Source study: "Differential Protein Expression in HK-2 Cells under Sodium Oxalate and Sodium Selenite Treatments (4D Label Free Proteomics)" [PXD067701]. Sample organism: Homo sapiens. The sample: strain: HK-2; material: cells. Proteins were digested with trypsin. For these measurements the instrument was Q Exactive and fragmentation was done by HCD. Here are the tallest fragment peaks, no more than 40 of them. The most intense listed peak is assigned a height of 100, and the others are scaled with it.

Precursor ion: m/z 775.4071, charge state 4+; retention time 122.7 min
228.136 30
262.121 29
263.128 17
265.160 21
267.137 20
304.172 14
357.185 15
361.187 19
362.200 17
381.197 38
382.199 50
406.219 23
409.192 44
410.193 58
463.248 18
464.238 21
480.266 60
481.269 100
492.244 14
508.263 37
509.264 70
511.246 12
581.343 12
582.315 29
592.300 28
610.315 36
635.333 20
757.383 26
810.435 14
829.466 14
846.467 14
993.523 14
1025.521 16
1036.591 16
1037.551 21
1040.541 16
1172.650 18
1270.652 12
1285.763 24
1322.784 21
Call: YTLPPGVDPTQVSSSLSPEGTLTVEAPMPK [45%]
Neutral mass: 3097.599 Da
Assignments: -